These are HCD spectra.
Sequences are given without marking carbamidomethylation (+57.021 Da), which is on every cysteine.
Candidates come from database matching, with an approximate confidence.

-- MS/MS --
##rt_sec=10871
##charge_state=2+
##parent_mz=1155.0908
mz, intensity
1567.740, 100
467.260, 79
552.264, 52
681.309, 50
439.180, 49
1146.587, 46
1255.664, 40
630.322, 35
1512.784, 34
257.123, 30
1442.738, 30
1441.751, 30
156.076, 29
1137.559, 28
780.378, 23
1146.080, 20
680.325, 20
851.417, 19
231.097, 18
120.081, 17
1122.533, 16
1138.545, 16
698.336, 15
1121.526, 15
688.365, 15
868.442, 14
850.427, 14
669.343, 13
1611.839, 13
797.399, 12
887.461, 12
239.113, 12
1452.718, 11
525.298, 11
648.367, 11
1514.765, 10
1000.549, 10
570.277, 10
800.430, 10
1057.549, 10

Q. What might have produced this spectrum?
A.
  QPTELEVAWTPGLSGIYPLTH, firm, 99%

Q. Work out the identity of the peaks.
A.
* 156.076 = y1+
* 257.123 = y2+
* 467.260 = y4+
* 630.322 = y5+
* 800.430 = y7+
* 887.461 = y8+
* 1000.549 = y9+
* 1255.664 = y12+
* 1441.751 = y13+
* 1512.784 = y14+
* 1611.839 = y15+
* 698.336 = b6+
* 797.399 = b7+
* 868.442 = b8+
* 239.113 = y2-H2O+
* 439.180 = b4-NH3+
* 552.264 = b5-NH3+
* 680.325 = b6-H2O+
* 681.309 = b6-NH3+
* 780.378 = b7-NH3+
* 850.427 = b8-H2O+
* 851.417 = b8-NH3+
* 1137.559 = b10-H2O+
* 1138.545 = b10-NH3+
* 1146.080 = prec-H2O++
* 1146.587 = prec-NH3++
* 231.097 = internal TE
* 525.298 = internal PGLSGI
* 570.277 = internal PTELE
* 669.343 = internal PTELEV